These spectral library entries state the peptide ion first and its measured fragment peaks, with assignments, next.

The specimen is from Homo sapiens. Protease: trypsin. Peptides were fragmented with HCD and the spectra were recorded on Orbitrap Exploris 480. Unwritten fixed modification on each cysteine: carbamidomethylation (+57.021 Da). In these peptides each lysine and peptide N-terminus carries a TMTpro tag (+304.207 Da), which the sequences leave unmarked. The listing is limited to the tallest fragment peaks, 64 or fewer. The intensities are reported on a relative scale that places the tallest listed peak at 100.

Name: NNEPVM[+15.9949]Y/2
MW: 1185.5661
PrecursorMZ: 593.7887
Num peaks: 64
110.071 10
116.070 3
120.081 6
136.075 13 Imm-Y
165.054 4
169.133 19 internal PV-CO
175.119 12
176.159 3
182.081 4 y1
197.128 12 internal PV
200.070 3
219.112 4
230.170 15
232.176 3
233.180 7
237.086 8
247.108 4 internal VM[+15.9949]
265.118 44 y2-CH4SO
267.153 3
277.648 5
283.111 11
303.177 4
305.214 42 tag ion
311.106 4 y2-H2O
312.089 4
317.677 3
322.241 3
323.161 10
323.225 41
329.116 25 y2
331.674 9
344.163 12 internal PVM[+15.9949]
348.686 4
376.251 4
388.287 3
419.257 15 b1
440.282 3
447.288 4
451.319 9
461.239 4 y4-CH4SO
463.298 3
491.293 6
505.304 6 a2
508.319 4
519.807 3
525.237 4 y4
533.299 41 b2
535.348 6
575.382 5
634.347 22 a3
644.332 3 b3-H2O
645.317 6 b3-NH3
662.342 100 b3
742.458 3
759.394 16 b4
810.461 3
811.966 5
812.461 7
830.467 12 a5
840.451 3 b5-H2O
841.436 4 b5-NH3
858.463 15 b5
914.504 3
1043.546 4
How sure: firm

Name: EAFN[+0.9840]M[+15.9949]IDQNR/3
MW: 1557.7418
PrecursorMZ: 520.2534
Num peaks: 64
110.071 6
112.087 5 Imm-R-NH3
116.070 4
120.081 100 Imm-F
149.045 4
154.050 5
158.092 6 y1-NH3
166.053 32
171.076 9
175.119 24 y1
198.112 6
230.170 11
233.180 6
235.074 12 internal N[+0.9840]M[+15.9949]-CO
263.069 9 internal N[+0.9840]M[+15.9949]
263.102 7 internal FN[+0.9840]
267.133 4
272.134 7 y2-NH3
289.161 7 y2
299.061 4
300.062 4
304.161 6
305.214 58 tag ion
323.224 20
348.256 4
366.140 5
383.167 5
388.288 4
400.193 13 y3-NH3
406.262 4 a1
413.196 5
413.688 4
417.220 48 y3
422.201 5
433.253 4
434.256 51 b1
451.319 9
459.256 15
461.304 3
477.298 9 a2
504.290 6
505.293 79 b2
507.267 6
515.220 6 y4-NH3
532.246 59 y4
533.325 4
542.231 5
624.367 15 a3
628.305 4 y5-NH3
645.330 59 y5
652.361 34 b3
655.314 8
669.388 7
711.342 4
721.381 12
728.368 18 y6-CH4SO
767.387 34 b4
792.367 4 y6
843.394 17 y7-CH4SO
850.427 5 b5-CH4SO
879.448 5
882.530 3
907.390 5 y7
914.423 4 b5
How sure: firm

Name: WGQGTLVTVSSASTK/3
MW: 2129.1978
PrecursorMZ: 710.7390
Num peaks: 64
110.071 7
120.081 8
136.076 8
173.128 18 internal VT-CO
175.118 6
183.112 15 internal VT-H2O
187.108 5 internal VS
201.123 18 internal VT
228.098 5
230.170 15
233.180 10
270.145 5
277.223 11
296.196 21
305.214 20 tag ion
323.224 36
338.691 6
367.200 11
388.288 9
394.722 14
400.206 9
403.727 10
408.719 40
417.724 33
418.299 5
451.264 11
451.319 69 y1
465.261 55
474.267 16
491.293 17 b1
523.800 9
548.314 7 b2
552.367 39 y2
556.314 11
565.317 16
574.324 22
600.857 5
603.377 16
639.398 76 y3
651.372 6
676.373 24 b3
708.393 5
733.394 24 b4
790.408 7
797.467 28 y5
806.446 7 a5
816.431 55 b5-H2O
822.424 8
822.926 19
833.442 5
834.441 100 b5
848.477 9
866.490 9 y6-H2O
884.498 42 y6
919.532 7 a6
929.515 9 b6-H2O
946.528 5
947.526 74 b6
983.566 9 y7
1018.605 5 a7
1046.594 31 b7
1084.622 8 y8
1129.631 31 b8-H2O
1147.641 12 b8
How sure: firm